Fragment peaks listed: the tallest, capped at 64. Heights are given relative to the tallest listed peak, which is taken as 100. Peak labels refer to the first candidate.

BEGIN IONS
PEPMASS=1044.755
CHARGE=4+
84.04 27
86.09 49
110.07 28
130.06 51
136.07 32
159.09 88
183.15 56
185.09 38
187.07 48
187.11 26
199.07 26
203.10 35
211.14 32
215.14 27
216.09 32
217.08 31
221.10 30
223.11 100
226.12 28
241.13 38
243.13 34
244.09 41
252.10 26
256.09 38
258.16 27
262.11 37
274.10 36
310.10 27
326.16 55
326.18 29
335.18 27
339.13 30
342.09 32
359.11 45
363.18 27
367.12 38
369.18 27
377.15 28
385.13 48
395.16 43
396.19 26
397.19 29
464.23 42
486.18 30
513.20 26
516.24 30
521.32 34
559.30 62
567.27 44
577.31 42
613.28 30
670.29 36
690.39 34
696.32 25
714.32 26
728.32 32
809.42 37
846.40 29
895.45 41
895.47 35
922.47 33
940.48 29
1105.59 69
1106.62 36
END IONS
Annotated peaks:
895.45 y8
1105.59 y10 +PL
613.28 b5
714.32 b6 +T
940.48 b8 +II
696.32 b6-H2O
922.47 b8-H2O
223.11 a2
84.04 imm(E-H2O)
86.09 imm(L/I)
110.07 imm(H)
Interpretation: SYPQHTIITEESGELEGTDQDVQWVIDPLDGTTNFIK (uncertain)

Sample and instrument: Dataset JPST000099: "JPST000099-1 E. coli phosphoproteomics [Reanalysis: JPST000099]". Sample: Escherichia coli. Recorded for this sample: extract: phosphopeptide enrichment. For digestion, trypsin was used. Source instrument: TripleTOF 5600.